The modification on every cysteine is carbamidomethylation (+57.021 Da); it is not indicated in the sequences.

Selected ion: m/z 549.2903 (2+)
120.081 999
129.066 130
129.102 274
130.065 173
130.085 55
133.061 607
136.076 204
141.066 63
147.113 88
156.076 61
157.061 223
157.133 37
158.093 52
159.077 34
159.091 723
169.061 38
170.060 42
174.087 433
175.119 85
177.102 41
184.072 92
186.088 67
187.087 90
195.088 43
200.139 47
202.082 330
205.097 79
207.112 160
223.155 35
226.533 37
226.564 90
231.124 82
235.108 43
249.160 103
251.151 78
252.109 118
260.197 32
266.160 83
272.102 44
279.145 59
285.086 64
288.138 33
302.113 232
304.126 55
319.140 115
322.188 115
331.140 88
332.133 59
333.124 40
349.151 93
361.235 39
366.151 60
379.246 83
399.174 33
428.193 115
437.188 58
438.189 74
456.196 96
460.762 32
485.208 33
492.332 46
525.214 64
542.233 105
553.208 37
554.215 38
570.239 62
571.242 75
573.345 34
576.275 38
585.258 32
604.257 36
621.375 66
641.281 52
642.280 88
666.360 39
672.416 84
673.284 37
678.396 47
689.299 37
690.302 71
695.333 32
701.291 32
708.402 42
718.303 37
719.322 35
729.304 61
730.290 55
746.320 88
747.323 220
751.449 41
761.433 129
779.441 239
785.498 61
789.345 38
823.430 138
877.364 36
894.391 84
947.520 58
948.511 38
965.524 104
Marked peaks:
133.061 → y1
319.140 → y2
266.160 → b2
379.246 → b3
492.332 → b4
621.375 → b5
678.396 → b6
779.441 → b7
965.524 → b8
302.113 → y2-NH3
361.235 → b3-H2O
761.433 → b7-H2O
947.520 → b8-H2O
948.511 → b8-NH3
751.449 → a7
159.091 → imm W
Leading candidate: KHLLEGTWN
Confidence: 99%
Molecular formula: C50H76N14O14
Calculated monoisotopic mass: 1096.5665 Da
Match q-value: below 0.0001
Protein match: Oxidoreductase, aryl-alcohol dehydrogenase like protein (Ferpe_1012, H9UC78)
Location: 96-104
Taxon: Fervidobacterium pennivorans
Stretches of unproven order: K1-H2

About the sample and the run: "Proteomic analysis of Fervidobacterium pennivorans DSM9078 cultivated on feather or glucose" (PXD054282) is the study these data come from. The sample analysed here came from Fervidobacterium pennivorans DSM 9078. The sample: strain: DSM 9078; genome: CP003260. Proteins were proteolysed with trypsin. Tandem mass spectra were obtained on Orbitrap Exploris 480.